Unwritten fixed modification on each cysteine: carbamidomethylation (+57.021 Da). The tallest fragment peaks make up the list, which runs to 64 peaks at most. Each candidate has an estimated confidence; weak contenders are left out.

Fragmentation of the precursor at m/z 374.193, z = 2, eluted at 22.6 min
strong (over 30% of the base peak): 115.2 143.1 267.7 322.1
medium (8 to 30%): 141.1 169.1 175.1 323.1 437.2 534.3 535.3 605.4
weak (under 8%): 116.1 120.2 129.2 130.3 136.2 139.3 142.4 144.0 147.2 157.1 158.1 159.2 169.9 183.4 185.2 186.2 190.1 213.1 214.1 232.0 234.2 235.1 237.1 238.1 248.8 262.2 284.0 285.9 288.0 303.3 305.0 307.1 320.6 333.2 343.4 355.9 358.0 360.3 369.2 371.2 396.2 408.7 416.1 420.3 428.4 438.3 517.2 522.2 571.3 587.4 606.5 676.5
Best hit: AAAPDFR, 0.99
Modifications: none | Formula: C33H50N10O10 | Calculated mass: 746.3711 Da | Cleavages seen: 5 of 6 | Order taken from the database: none
What each peak is: 322.1 y2, 267.7 y4(2+), 143.1 b2, 115.2 a2, 534.3 y4, 437.2 y3, 175.1 y1, 605.4 y5, 535.3 y4 isotope, 120.2 imm(F), 438.3 y3 isotope, 606.5 y5 isotope, 517.2 y4-NH3, 214.1 b3, 158.1 y1-NH3, 303.3 y5(2+)

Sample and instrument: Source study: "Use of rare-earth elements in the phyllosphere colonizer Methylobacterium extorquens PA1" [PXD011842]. Origin (species): Methylorubrum extorquens PA1. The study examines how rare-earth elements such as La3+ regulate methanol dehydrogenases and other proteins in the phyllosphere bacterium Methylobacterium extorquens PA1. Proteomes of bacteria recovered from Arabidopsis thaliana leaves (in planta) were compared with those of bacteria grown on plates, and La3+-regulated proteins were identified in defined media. The protein sample was treated with trypsin for digestion. MS/MS on Orbitrap Fusion, fragmentation by HCD. Low-resolution MS/MS; allow 0.5 m/z on fragment masses.